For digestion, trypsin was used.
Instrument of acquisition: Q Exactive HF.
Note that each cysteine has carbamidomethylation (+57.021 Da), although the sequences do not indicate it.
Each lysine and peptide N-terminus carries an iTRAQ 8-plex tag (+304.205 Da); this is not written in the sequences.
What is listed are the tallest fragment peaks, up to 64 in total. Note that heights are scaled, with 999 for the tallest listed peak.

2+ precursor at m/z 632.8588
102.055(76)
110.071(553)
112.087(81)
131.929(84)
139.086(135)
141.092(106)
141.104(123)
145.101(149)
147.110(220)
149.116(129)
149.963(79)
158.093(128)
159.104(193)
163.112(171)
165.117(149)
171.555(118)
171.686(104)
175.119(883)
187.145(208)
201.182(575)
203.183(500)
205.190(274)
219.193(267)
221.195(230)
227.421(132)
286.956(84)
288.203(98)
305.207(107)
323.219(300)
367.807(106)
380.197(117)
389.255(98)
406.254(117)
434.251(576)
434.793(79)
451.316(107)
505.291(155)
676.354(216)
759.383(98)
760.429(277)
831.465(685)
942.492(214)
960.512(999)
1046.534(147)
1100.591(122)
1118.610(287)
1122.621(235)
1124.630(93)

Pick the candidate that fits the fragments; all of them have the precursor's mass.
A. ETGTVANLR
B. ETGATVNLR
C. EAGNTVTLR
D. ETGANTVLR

C; EAGNTVTLR.

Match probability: 99%
Assignments: E immonium (102.055), R-NH3 immonium (112.087), y1-NH3 (158.093), y1 (175.119), y2 (288.203), a1 (406.254), b1 (434.251), b2 (505.291), b4 (676.354), b5-H2O (759.383), y7 (760.429), y8 (831.465)